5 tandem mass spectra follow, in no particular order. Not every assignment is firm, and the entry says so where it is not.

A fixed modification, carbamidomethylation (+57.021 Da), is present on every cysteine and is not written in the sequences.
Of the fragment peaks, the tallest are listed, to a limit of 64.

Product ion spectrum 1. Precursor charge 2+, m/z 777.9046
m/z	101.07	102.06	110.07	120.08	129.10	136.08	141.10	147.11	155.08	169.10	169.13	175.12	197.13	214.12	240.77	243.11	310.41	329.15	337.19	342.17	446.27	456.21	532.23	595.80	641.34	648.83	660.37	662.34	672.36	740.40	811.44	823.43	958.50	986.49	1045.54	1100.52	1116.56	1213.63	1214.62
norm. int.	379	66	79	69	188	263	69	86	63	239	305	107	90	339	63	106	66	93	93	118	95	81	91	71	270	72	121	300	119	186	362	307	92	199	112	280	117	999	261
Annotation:
y1	175.12
y6	641.34
y7	740.40
y8	811.44
y9	958.50
y10	1045.54
y11	1116.56
y12	1213.63
b2	214.12
b3	342.17
y13-H2O++	662.34
int. PA-CO	141.10
int. PA	169.10
int. NQ	243.11
immonium Q	101.07
immonium F	120.08
Leading candidate: VNQPASFAVQLN(-17.03)GAR [45%]; or VNQPASFAVQ(-17.03)LNGAR [25%]

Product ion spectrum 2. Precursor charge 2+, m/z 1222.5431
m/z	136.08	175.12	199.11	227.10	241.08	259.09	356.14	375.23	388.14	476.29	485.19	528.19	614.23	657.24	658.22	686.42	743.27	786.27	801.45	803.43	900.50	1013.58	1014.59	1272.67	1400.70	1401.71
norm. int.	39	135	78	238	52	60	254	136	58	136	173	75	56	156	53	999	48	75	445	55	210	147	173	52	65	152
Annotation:
y1	175.12
y3	375.23
y4	476.29
y6	686.42
y7	801.45
y8	900.50
y9	1013.58
b5	528.19
b6	657.24
b7	786.27
int. PE-CO	199.11
int. PE	227.10
int. EE-H2O	241.08
int. EE	259.09
int. PEE	356.14
int. EEE	388.14
int. PEEE	485.19
int. PEEEE	614.23
int. PEEEEE	743.27
Leading candidate: GDPEEEEEEEEELVDPLTTVR [99%]
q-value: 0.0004

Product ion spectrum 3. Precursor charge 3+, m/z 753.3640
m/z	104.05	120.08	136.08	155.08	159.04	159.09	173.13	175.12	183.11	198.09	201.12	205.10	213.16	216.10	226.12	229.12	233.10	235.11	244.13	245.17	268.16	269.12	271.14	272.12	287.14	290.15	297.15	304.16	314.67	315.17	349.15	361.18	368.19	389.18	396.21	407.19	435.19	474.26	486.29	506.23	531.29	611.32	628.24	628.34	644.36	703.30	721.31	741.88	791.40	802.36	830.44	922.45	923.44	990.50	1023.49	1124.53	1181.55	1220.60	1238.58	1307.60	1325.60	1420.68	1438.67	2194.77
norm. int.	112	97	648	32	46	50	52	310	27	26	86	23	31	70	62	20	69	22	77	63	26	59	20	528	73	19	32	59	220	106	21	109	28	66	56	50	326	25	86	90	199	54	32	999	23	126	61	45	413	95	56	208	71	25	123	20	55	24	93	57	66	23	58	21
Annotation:
y1	175.12
y2	290.15
y3	361.18
y4	474.26
y5	531.29
y6	628.34
y6++	314.67
y7	791.40
y7++	396.21
y8	922.45
y9	1023.49
y10	1124.53
y12	1238.58
b1	159.04
b2	272.12
b3	435.19
b4	506.23
b6	721.31
y6-NH3	611.32
y13-H2O	1307.60
y14-H2O	1420.68
b6-H2O	703.30
a2	244.13
a3	407.19
int. PG	155.08
int. TV-CO	173.13
int. TV-H2O	183.11
int. NT-H2O	198.09
int. TV	201.12
int. TM-CO	205.10
int. VL	213.16
int. NT	216.10
int. TM	233.10
int. YA	235.11
int. PGI	268.16
int. ANT-H2O	269.12
int. ANT	287.14
int. YAN	349.15
immonium M	104.05
immonium Y	136.08
Leading candidate: (+43.01)-DLYANTVLSGGTTMYPGIADR [90%]
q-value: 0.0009

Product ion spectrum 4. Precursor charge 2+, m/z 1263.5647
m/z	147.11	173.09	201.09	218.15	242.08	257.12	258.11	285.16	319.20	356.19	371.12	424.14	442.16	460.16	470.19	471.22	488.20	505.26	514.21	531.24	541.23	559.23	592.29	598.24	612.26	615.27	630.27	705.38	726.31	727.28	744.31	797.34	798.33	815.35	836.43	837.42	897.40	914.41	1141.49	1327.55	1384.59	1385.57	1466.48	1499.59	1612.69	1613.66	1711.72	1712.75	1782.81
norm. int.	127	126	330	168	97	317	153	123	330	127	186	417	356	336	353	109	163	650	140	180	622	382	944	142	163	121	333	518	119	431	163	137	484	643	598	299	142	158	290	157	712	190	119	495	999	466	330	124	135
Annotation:
y1	147.11
y2	218.15
y3	319.20
y5	505.26
y6	592.29
y7	705.38
y13	1384.59
y15	1612.69
y17	1782.81
b2	201.09
b3	258.11
b5	460.16
b6	559.23
b7	630.27
b8	744.31
b9	815.35
b10	914.41
b5-H2O	442.16
b6-H2O	541.23
b7-H2O	612.26
b8-H2O	726.31
b8-NH3	727.28
b9-H2O	797.34
b9-NH3	798.33
b10-NH3	897.40
a2	173.09
a6	531.24
int. ANA	257.12
int. VAN	285.16
int. VANA	356.19
Leading candidate: AEGSDVANAVLDGADCIM(+31.99)LSGETAK [40%]

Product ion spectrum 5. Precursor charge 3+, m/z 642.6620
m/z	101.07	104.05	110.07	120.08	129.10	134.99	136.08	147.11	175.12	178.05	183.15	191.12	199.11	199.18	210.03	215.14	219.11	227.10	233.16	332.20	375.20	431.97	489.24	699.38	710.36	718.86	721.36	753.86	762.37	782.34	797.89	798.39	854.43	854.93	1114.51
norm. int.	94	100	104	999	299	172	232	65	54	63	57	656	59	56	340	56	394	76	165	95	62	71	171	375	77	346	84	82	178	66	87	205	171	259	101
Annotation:
y1	147.11
y4	375.20
y5	489.24
y7	699.38
y13++	718.86
y14++	762.37
y15++	797.89
y16++	854.43
b2	219.11
b3	332.20
b10	1114.51
y1-H2O	129.10
y13-NH3++	710.36
y14-NH3++	753.86
a2	191.12
immonium F	120.08
immonium Y	136.08
y16++ isotope	854.93
Leading candidate: AFLASPEYVNLPINGNGK plus a sodium ion in place of a proton (+21.982 Da), site not determined [90%]

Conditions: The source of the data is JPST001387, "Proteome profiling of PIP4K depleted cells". The sample comes from Homo sapiens. The proteins underwent trypsin digestion. Acquisition was done on Q Exactive.